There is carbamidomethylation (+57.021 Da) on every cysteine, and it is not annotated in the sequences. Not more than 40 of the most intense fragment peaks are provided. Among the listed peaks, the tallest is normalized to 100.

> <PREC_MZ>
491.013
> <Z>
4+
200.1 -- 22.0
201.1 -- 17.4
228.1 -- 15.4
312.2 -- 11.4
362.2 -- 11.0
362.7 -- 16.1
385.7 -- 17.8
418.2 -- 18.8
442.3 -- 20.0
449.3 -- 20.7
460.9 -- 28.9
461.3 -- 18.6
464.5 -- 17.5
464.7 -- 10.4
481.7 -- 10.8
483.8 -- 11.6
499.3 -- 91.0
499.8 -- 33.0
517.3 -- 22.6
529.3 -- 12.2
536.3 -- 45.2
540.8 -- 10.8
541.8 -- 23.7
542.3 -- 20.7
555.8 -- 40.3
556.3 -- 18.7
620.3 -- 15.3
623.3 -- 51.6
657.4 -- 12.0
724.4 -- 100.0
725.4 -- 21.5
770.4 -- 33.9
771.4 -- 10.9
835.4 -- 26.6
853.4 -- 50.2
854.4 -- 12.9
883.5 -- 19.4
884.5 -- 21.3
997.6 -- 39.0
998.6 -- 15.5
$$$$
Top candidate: no reliable match
Measured neutral mass: 1960.023 Da

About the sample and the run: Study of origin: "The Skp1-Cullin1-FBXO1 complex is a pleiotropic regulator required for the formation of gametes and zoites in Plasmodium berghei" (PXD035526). Source organism: Plasmodium berghei anka. The sample: strain: ANKA; extract: anti-HA co-immunoprecipitation. Fragment masses are of low resolution, good to about 0.5 m/z.